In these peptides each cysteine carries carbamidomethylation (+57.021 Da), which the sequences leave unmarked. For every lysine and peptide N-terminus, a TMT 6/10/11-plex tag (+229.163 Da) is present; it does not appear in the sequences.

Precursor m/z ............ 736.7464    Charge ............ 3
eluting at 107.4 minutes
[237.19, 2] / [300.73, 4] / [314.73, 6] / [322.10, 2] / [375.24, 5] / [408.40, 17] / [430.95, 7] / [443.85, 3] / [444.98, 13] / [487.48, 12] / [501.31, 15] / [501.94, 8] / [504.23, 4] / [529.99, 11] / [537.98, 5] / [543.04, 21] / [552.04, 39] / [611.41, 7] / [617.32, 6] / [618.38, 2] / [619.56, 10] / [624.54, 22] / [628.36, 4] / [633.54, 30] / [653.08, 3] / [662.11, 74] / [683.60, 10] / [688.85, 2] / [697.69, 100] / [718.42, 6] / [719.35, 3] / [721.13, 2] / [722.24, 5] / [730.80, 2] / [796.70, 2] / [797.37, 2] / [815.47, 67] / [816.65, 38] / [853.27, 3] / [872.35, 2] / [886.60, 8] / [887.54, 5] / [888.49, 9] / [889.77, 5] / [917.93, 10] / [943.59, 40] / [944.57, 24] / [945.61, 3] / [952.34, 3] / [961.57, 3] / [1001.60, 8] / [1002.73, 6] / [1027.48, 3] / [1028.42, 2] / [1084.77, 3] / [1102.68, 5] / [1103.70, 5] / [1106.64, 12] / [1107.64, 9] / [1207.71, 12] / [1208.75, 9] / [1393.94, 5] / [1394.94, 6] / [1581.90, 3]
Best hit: RIEPYITYGAPTLESIR (confident)
Elemental formula: C98[13C]4H163N24[15N]O29; Calculated mass: 2207.2153 Da; Precursor mass error: +0.9 ppm; Intensity explained: 84%; Cleavages seen: 11 of 16; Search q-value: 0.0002; Protein: 60S ribosomal protein L7 (PAPYR_6524, A0ABQ8UI34); Residues: 134-150
Identified fragments: b(3)++ 314.73, y(3) 375.24, y(7)++ 408.40, y(8)++ 443.85, b(5)++ 444.98, b(6)++ 501.31, y(4) 504.23, b(7)-H2O++ 543.04, b(7)++ 552.04, b(3)-NH3 611.41, y(5) 617.32, y(5) 13C 618.38, b(8)-H2O++ 624.54, b(3) 628.36, b(8)++ 633.54, b(9)++ 662.11, b(10)++ 697.69, y(6) 718.42, y(6) 13C 719.35, parent-H2O+++ 730.80, b(12)++ 796.70, y(7) 815.47, y(7) 13C 816.65, b(13)++ 853.27, y(8) 886.60, y(8) 13C 887.54, b(5) 888.49, b(14)++ 917.93, y(9) 943.59, y(9) 13C 944.57, b(6) 1001.60, b(6) 13C 1002.73, b(7)-H2O 1084.77, b(7) 1102.68, y(10) 1106.64, y(10) 13C 1107.64, y(11) 1207.71, y(11) 13C 1208.75, b(10) 1393.94

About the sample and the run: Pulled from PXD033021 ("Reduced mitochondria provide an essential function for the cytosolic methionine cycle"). The sample analysed here came from Paratrimastix pyriformis. Digested with trypsin. Instrument: Orbitrap Fusion, CID. Fragment tolerance: 0.5 m/z.